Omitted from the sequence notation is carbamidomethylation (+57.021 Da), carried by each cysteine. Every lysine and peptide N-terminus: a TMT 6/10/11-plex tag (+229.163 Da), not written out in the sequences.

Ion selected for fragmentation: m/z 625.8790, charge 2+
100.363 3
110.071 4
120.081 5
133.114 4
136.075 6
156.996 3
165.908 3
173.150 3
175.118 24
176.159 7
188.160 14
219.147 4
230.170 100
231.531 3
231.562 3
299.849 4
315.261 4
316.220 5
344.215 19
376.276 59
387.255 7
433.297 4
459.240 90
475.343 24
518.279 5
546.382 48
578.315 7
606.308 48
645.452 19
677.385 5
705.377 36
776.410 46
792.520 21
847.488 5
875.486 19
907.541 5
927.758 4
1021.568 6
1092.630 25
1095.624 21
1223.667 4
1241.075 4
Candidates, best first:
#1 NDFVAVK | near certain, 99%
Elemental formula: C52[13C]8H97N11[15N]2O15; Monoisotopic mass: 1249.7436 Da; Mass error: -0.1 ppm; Bond coverage: 6 of 6; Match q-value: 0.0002; Termini: one end was not made by the enzyme; Order not fixed by the main ion series: none
Fragment assignments:
* 376.276 = y1 +K
* 475.343 = y2 +V
* 546.382 = y3 +A
* 645.452 = y4 +V
* 792.520 = y5 +F
* 907.541 = y6 +D
* 344.215 = b1 +N
* 459.240 = b2 +D
* 606.308 = b3 +F
* 705.377 = b4 +V
* 776.410 = b5 +A
* 875.486 = b6 +V
* 316.220 = a1
* 578.315 = a3
* 677.385 = a4
* 847.488 = a6
* 120.081 = immonium F
* 230.170 = cleaved tag

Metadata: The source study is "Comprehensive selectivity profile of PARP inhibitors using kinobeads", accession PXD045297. Species: Homo sapiens. Sample conditions: material: lysate mix of HEK293, K-562, HepG2 cells and placenta; method: kinobeads pull-down, TMT labelled. Protease: trypsin.